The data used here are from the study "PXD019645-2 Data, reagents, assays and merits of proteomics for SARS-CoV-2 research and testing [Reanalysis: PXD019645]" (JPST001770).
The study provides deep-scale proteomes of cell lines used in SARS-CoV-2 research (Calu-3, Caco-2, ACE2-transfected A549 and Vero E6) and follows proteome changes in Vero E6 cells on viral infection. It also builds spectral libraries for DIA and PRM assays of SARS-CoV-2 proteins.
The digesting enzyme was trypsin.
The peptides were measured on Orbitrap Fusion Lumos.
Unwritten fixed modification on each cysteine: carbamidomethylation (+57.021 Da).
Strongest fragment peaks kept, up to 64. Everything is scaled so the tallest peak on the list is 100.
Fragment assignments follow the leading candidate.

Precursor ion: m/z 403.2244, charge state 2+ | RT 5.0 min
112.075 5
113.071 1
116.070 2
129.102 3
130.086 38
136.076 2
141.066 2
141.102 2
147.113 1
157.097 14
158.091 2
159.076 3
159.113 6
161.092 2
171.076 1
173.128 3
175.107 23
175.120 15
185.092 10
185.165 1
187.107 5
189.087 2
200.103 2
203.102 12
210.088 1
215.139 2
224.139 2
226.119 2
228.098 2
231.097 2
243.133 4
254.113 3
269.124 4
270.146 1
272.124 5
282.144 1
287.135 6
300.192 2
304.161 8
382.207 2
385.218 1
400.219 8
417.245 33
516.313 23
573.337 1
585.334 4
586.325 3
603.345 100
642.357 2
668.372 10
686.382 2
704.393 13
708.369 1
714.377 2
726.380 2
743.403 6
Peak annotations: y5 at 603.345, y3 at 417.245, a2 at 175.107, y4 at 516.313, y1 at 175.120, y6 at 704.393, b2 at 203.102, b2-18 at 185.092, y3-17 at 400.219, y2 at 304.161, internal SV-28 at 159.113, y2-17 at 287.135, b3-18 at 272.124, internal SV at 187.107, internal LE at 243.133, y5-18 at 585.334, internal SVL at 300.192, y6-18 at 686.382, y1-17 at 158.091, internal TS-28 at 161.092, internal LE-28 at 215.139, internal TS at 189.087, internal TS-18 at 171.076
Interpretation: TTSVLER
Match confidence: probable, 85%
Lower-ranked matches: TTSVIER, outside chance, 10%
Chemical formula: C33H60N10O13
Theoretical neutral mass: 804.4341 Da
Bond coverage: 6 of 6
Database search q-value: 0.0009
Residues whose order the peaks leave open: none